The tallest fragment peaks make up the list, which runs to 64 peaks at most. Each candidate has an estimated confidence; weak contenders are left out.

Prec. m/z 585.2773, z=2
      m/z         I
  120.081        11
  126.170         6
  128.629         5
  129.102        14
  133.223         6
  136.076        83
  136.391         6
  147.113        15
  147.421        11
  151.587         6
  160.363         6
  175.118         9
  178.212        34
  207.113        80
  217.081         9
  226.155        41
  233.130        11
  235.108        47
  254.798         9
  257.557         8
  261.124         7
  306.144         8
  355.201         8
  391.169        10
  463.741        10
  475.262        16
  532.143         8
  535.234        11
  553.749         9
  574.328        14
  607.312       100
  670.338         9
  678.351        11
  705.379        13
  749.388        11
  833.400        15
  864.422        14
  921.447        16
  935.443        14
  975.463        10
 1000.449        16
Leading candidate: AYADAAPKTDF - almost certain
Formula: C53H76N12O18
Calculated mass: 1168.5401 Da
Bond coverage: 5 of 10
From protein: glutathione transferase (LOC113497263, A0A7E5VWQ0)
Residues: 195-205
Precursor neutral mass: 1168.540 Da
Residues the ladder does not order: A1-Y2, P7-F11
Peak labels:
* 120.081 = immonium F
* 136.076 = immonium Y
* 207.113 = a2
* 226.155 = PK internal
* 235.108 = b2
* 306.144 = b3
* 607.312 = y5
* 678.351 = y6
* 749.388 = y7
* 864.422 = y8
* 935.443 = y9

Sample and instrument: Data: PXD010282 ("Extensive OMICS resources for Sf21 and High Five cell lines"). The study's record names Spodoptera frugiperda and Trichoplusia ni. Digest: trypsin. Fragment peaks have been charge-reduced to 1+ wherever their charge could be determined.